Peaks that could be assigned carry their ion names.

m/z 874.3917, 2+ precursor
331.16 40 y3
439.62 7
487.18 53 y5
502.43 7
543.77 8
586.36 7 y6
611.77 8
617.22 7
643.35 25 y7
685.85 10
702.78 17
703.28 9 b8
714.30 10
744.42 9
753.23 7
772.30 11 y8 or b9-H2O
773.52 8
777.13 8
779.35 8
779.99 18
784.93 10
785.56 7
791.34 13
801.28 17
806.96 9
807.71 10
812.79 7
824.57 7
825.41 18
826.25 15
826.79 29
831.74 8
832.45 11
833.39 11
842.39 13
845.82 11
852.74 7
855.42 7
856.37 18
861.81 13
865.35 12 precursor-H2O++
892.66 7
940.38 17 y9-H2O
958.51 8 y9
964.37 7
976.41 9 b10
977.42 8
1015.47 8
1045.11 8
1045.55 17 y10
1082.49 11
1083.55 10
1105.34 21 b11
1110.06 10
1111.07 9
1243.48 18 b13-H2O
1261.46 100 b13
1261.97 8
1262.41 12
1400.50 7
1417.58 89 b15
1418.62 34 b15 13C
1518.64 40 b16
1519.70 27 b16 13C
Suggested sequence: SVGAEDGSSWEGVGVTPN - 0.90
PTMs: none
Chemical formula: C73H110N20O30
Mass error: -0.5 ppm
Explained intensity: 53%
Taxon: Mus musculus
Termini: one end was not made by the enzyme
Order not shown by the fragments: S1-S8, G14-V15, P17-N18

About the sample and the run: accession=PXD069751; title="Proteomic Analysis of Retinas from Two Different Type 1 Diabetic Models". Species sampled: Mus musculus. Recorded for this sample: material: retina. For digestion, trypsin was used. Mass spectrometer Orbitrap Eclipse, fragmentation CID. Low-resolution MS/MS; allow 0.5 m/z on fragment masses.